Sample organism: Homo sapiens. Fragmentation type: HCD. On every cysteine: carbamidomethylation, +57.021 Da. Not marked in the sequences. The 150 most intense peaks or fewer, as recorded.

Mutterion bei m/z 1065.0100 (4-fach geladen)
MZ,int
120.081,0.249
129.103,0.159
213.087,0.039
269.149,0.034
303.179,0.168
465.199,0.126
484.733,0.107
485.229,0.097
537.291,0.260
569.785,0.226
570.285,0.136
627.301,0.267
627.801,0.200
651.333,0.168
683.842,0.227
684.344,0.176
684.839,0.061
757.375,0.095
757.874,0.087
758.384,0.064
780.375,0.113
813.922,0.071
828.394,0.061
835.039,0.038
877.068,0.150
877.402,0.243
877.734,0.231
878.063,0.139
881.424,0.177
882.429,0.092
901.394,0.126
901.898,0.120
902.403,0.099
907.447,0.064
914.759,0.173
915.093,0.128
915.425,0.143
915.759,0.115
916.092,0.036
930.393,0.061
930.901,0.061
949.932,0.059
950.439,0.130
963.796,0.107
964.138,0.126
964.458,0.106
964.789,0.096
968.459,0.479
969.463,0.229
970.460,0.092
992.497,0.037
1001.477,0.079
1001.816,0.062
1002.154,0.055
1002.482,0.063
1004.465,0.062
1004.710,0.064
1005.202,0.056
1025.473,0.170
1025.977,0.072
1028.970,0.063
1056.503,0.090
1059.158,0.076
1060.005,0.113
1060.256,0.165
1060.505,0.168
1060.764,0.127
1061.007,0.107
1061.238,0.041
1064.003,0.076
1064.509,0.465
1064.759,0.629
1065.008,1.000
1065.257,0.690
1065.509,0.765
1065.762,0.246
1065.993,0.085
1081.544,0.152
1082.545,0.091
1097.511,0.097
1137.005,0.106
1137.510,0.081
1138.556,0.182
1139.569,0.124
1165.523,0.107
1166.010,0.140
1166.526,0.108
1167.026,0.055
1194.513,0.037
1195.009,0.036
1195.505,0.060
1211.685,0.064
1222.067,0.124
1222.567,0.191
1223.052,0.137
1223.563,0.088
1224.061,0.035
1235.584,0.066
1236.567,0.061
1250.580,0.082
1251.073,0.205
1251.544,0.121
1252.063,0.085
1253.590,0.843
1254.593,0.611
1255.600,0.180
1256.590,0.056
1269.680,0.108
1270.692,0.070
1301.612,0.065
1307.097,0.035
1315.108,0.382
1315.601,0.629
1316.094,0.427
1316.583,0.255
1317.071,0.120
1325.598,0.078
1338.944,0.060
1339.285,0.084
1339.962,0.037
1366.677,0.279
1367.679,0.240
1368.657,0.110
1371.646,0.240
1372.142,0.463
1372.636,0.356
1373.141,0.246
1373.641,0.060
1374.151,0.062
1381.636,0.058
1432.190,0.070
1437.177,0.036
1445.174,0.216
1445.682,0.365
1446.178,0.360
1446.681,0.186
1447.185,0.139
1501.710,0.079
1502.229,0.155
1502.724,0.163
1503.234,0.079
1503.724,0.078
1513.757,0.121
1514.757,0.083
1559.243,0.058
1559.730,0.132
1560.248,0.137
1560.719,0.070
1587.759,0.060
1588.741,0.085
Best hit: [Acetyl]-KARNIRLSEAACEDEDSASEGLGELFLDGLSTENPHGAR [0.90]
Formula: C176H282N54O67S | Calculated mass: 4256.0040 Da | Precursor error: +1.6 ppm | From protein: Tetratricopeptide repeat protein 4 (TTC4, O95801) | Location: 227-265 | Taxon: Homo sapiens | Measured neutral mass: 4256.011 Da | Stretches of unproven order: K1-G21, L22-E24, P35-H36, G37-R39
Assignments: 120.081 -> immonium F, 269.149 -> y5 2+, 303.179 -> y3, 484.733 -> y9 2+, 537.291 -> y5, 569.785 -> y11 2+, 570.285 -> y11 2+ isotope, 627.301 -> y12 2+, 627.801 -> y12 2+ isotope, 651.333 -> y6, 683.842 -> y13 2+, 684.344 -> y13 2+ isotope, 757.375 -> y14 2+, 757.874 -> y14 2+ isotope, 780.375 -> y7, 813.922 -> y15 2+, 881.424 -> y8, 882.429 -> y8 isotope, 950.439 -> y9-H2O, 964.458 -> b26 3+, 964.789 -> b26 3+ isotope, 968.459 -> y9, 969.463 -> y9 isotope, 970.460 -> y9 2nd isotope, 1060.505 -> p-H2O 4+, 1060.764 -> p-H2O 4+ isotope, 1061.007 -> p-H2O 4+ 2nd isotope, 1065.008 -> p 4+, 1065.257 -> p 4+ isotope, 1065.509 -> p 4+ 2nd isotope, 1065.762 -> p 4+ 3rd isotope, 1081.544 -> y10, 1082.545 -> y10 isotope, 1138.556 -> y11, 1139.569 -> y11 isotope, 1166.526 -> b21 2+, 1167.026 -> b21 2+ isotope, 1235.584 -> y12-H2O, 1253.590 -> y12, 1254.593 -> y12 isotope, 1255.600 -> y12 2nd isotope, 1307.097 -> b24-H2O 2+, 1366.677 -> y13, 1367.679 -> y13 isotope, 1437.177 -> b26-H2O 2+, 1513.757 -> y14, 1514.757 -> y14 isotope, 1588.741 -> b29 2+